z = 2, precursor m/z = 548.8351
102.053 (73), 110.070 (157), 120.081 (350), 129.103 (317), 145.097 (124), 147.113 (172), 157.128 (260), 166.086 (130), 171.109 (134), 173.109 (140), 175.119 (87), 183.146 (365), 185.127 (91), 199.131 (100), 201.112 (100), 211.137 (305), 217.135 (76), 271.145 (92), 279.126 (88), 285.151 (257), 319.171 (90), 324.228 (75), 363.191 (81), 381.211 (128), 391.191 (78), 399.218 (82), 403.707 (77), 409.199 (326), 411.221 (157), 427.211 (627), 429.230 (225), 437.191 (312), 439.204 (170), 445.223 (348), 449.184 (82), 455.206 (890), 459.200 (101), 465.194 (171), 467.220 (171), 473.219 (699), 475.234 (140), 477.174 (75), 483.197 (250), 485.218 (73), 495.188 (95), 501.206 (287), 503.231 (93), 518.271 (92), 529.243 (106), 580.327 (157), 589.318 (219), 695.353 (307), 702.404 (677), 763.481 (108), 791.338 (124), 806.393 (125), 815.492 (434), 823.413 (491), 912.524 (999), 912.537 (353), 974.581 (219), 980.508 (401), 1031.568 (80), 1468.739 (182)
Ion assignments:
- 147.113: y1 +K
- 589.318: y5
- 702.404: y6 +L
- 815.492: y7 +L
- 912.537: y8 +P
- 185.127: b2 +LA
- 129.103: y1-H2O
- 102.053: Imm-E
Interpretation: LAPLLAEIEK
Confidence in the match: 0.90
Mods: none
Molecular formula: C51H89N11O15
Monoisotopic mass: 1095.6540 Da
Precursor mass error: +1.5 ppm
Intensity explained: 16%
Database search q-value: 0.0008
Stretches of unproven order: L1-A2, A6-E9

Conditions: Enzyme used for proteolysis: trypsin.